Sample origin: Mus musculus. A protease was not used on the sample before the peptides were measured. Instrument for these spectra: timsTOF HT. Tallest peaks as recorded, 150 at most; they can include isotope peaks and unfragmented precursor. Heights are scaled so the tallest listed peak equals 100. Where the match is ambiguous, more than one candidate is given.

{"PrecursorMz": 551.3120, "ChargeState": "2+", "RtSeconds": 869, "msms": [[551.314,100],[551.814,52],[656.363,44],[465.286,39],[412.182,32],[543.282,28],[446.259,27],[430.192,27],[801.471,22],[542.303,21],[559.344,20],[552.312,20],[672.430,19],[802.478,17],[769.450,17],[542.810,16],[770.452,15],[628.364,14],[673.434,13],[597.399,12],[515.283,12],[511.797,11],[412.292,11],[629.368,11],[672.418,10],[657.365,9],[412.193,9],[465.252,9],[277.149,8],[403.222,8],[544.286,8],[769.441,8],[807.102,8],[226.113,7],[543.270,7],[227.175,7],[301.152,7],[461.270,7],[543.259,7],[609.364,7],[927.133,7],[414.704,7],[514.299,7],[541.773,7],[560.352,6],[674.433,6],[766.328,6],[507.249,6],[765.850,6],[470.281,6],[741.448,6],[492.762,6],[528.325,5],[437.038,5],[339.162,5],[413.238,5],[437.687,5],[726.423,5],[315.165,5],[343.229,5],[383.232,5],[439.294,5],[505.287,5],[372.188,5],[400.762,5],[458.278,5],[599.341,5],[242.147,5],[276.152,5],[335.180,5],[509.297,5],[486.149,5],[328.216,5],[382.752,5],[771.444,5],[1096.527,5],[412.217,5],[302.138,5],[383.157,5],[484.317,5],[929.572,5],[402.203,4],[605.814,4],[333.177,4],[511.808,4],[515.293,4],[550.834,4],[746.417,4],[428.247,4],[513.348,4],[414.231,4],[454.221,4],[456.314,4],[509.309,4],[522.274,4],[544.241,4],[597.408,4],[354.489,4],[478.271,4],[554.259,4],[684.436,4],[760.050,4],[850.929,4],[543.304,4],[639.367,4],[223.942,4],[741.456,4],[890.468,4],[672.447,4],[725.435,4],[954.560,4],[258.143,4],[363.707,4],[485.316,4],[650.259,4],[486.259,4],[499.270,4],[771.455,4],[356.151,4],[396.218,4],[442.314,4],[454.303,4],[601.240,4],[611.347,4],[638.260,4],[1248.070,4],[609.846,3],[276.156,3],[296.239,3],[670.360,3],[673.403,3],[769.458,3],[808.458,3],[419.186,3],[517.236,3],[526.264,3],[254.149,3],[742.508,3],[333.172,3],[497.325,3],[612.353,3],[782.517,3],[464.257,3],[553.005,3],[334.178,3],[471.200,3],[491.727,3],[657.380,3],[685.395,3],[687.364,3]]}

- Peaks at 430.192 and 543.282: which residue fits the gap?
  It works out to 113.090, which fits leucine or isoleucine (L/I) (residue mass 113.084).

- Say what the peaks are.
  m/z 276.152: y2
m/z 333.177: y3
m/z 446.259: y4
m/z 559.344: y5
m/z 672.430: y6
m/z 801.471: y7
m/z 929.572: y8
m/z 465.286: y8^2
m/z 301.152: b3
m/z 430.192: b4
m/z 543.282: b5
m/z 656.363: b6
m/z 769.441: b7
m/z 954.560: b9
m/z 258.143: y2-H2O
m/z 315.165: y3-H2O
m/z 428.247: y4-H2O
m/z 412.182: b4-H2O
m/z 808.458: b8-H2O
m/z 515.283: a5
m/z 628.364: a6
m/z 741.448: a7
m/z 542.303: prec-H2O^2
m/z 551.314: prec^2
m/z 227.175: int(LL)
m/z 412.292: int(LIGK)
m/z 542.810: prec-H2O^2+i
m/z 544.286: b5+i
m/z 551.814: prec^2+i
m/z 552.312: prec^2+2i
m/z 560.352: y5+i
m/z 629.368: a6+i
m/z 657.365: b6+i
m/z 673.434: y6+i
m/z 674.433: y6+2i
m/z 802.478: y7+i

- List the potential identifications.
  GDKELLIGKE - 99%

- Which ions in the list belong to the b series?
  b3, b4, b5, b6, b7 and b9.

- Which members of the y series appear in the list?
  y2, y3, y4, y5, y6, y7 and y8.